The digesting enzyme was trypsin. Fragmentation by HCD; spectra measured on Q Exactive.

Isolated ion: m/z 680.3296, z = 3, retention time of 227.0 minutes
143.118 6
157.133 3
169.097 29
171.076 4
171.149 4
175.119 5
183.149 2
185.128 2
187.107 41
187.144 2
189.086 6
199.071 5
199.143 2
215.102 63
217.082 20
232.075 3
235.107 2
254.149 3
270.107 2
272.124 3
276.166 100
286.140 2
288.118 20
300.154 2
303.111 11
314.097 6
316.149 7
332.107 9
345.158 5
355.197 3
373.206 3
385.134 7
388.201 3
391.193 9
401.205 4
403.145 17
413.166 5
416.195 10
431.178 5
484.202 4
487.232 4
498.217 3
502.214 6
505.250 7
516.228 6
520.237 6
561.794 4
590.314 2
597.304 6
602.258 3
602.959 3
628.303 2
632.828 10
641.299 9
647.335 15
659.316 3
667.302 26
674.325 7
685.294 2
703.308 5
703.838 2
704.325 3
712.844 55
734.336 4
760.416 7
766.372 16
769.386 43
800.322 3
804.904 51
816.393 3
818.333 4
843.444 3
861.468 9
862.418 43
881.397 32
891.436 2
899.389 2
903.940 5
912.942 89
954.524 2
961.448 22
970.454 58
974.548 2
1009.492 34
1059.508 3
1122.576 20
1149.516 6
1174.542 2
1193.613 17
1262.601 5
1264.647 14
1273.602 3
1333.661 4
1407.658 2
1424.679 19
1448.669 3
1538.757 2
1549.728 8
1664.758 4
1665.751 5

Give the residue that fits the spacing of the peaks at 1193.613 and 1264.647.
The spacing of 71.034 matches alanine (A), whose residue mass is 71.037.

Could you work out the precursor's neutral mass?
A neutral mass of 2037.967 Da follows from (m/z − 1.00728) × 3.

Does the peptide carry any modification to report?
Reportable modification: yes; carbamidomethylation on C7.

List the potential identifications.
VDTDAIC[+57.0215]AAIKDVFEDTR
Est. probability: 99%

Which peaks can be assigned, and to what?
276.166 is y2 | 912.942 is y16++ | 215.102 is b2 | 970.454 is y17++ | 712.844 is y12++ | 804.904 is y14++ | 769.386 is y13++ | 862.418 is y15++ | 187.107 is a2 | 1009.492 is y8 | 881.397 is y7 | 667.302 is y5 | 961.448 is y17-H2O++ | 1122.576 is y9 | 288.118 is int TDA | 217.082 is int DT | 1424.679 is y12 | 403.145 is int DTDA | 1193.613 is y10 | 766.372 is y6 | 1264.647 is y11 | 303.111 is int C[+57.0215]AA | 416.195 is int AIC[+57.0215]A | 632.828 is y11++ | 332.107 is int DTD | 391.193 is y3 | 505.250 is y8++ | 674.325 is p-H2O+++ | 316.149 is b3 | 502.214 is b5 | 520.237 is y4 | 314.097 is int DTD-H2O | 189.086 is int DT-CO | 175.119 is y1 | 199.071 is int DT-H2O | 413.166 is b4-H2O | 431.178 is b4 | 903.940 is y16-H2O++ | 345.158 is int AIC[+57.0215] | 401.205 is int TDAI | 484.202 is b5-H2O | 561.794 is y9++ | 157.133 is int AI-CO | 232.075 is int C[+57.0215]A | 704.325 is y12-NH3++ | 1273.602 is b12 | 899.389 is b9-H2O | 270.107 is int TDA-H2O | 185.128 is int AI | 703.838 is y12-H2O++ | 628.303 is b12-H2O++ | 300.154 is int DAI | 1407.658 is y12-NH3
Probable co-eluting peptide: VVDGVVNLTGLLTLGSGEGLK [z=3] - 199.143 is b2 | 590.314 is y6 | 647.335 is y7 | 760.416 is y8 | 861.468 is y9 | 954.524 is b10 | 974.548 is y10